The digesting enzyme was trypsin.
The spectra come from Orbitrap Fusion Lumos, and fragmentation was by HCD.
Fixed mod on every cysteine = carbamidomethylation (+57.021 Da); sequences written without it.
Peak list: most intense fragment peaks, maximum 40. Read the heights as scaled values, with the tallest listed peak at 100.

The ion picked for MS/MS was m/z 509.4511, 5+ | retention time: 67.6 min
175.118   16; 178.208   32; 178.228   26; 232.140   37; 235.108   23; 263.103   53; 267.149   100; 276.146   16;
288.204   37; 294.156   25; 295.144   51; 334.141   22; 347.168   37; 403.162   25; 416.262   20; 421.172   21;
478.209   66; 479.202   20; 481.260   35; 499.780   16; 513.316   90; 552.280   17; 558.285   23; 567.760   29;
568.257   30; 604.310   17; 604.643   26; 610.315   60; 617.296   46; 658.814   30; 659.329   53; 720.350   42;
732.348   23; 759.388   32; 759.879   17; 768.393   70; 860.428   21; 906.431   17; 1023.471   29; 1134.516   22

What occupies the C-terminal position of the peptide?
Arginine, i.e. R.

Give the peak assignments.
175.118 is y1, 235.108 is a2, 263.103 is b2, 267.149 is int FF-CO, 288.204 is y2, 294.156 is int GVH, 295.144 is int FF, 334.141 is b3, 403.162 is b4-H2O, 416.262 is y3, 421.172 is b4, 513.316 is y4, 558.285 is y13+++, 610.315 is y15+++, 759.388 is y6, 759.879 is y12-NH3++, 768.393 is y12++, 860.428 is y7

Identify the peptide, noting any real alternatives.
FDASFFGVHPK[GG]QAHTMDPQLR
Match probability: 0.99
Competing matches: -

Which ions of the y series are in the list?
y1, y2, y3, y4, y6, y7, y12, y13 and y15.